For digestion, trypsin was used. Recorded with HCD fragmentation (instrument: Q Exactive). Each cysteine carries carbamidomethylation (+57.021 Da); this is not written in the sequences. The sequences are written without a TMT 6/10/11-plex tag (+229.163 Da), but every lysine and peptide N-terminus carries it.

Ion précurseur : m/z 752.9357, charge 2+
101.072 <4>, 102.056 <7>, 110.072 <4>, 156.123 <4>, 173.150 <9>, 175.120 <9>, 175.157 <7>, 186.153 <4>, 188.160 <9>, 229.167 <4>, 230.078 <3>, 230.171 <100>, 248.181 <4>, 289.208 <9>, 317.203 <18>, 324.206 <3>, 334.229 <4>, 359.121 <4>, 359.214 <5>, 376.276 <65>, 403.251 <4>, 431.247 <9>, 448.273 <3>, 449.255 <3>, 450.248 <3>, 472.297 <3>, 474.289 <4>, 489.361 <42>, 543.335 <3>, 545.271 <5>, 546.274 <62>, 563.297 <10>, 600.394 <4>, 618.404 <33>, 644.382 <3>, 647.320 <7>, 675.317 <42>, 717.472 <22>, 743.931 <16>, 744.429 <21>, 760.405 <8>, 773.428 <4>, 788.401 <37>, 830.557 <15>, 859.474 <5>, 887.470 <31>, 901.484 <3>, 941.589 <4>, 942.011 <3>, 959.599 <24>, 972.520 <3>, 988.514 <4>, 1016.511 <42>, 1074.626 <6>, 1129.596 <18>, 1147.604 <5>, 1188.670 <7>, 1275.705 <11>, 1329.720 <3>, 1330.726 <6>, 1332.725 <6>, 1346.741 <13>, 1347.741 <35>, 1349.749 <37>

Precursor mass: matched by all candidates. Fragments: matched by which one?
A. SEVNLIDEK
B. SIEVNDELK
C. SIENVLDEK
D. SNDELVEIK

Best fit: D
Count of matched b and y ions: 4 for A, 8 for B, 4 for C and 16 for D.

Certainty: very high, 99%
Peak labels: 376.28 [y1] | 489.36 [y2] | 618.40 [y3] | 717.47 [y4] | 830.56 [y5] | 959.60 [y6] | 1074.63 [y7] | 1188.67 [y8] | 317.20 [b1] | 431.25 [b2] | 546.27 [b3] | 675.32 [b4] | 788.40 [b5] | 887.47 [b6] | 1016.51 [b7] | 1129.60 [b8] | 600.39 [y3-H2O] | 941.59 [y6-H2O] | 289.21 [a1] | 403.25 [a2] | 647.32 [a4] | 760.41 [a5] | 859.47 [a6] | 988.51 [a7] | 743.93 [p-H2O++] | 744.43 [p-NH3++] | 230.08 [internal ND] | 359.12 [internal NDE] | 102.06 [imm(E)] | 230.17 [intact tag]